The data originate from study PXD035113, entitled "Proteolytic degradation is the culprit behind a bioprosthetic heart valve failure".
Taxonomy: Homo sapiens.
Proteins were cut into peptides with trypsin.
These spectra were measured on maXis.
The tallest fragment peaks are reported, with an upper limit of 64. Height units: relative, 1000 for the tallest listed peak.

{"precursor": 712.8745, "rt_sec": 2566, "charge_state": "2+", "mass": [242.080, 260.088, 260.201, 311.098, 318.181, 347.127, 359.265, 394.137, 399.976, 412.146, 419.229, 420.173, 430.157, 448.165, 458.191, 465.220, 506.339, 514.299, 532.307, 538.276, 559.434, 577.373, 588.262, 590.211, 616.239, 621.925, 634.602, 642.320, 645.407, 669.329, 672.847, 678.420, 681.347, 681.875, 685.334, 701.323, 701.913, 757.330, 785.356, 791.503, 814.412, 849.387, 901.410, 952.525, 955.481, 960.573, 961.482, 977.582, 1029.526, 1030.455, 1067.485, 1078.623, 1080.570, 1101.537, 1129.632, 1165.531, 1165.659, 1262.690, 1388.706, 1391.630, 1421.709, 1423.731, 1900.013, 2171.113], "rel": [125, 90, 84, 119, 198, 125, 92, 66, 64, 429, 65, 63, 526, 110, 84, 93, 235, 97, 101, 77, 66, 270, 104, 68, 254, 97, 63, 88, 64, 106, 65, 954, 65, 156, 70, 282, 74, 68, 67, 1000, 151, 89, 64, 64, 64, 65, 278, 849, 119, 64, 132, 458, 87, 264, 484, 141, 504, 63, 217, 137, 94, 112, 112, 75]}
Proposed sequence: [+57.0215]-DSSTWLTAFVLK, probability 70% or none of these, probability 30%
Measured neutral mass: 1423.734 Da
Fragment annotation: 242.080 -> b(2)-H2O, 260.088 -> b(2), 260.201 -> y(2), 318.181 -> AFV internal, 359.265 -> y(3), 419.229 -> TAFV internal, 420.173 -> a(4), 430.157 -> b(4)-H2O, 448.165 -> b(4), 506.339 -> y(4), 577.373 -> y(5), 616.239 -> b(5)-H2O, 678.420 -> y(6), 791.503 -> y(7), 901.410 -> b(8)-H2O, 960.573 -> y(8)-NH3, 977.582 -> y(8), 1078.623 -> y(9), 1165.531 -> b(10), 1165.659 -> y(10)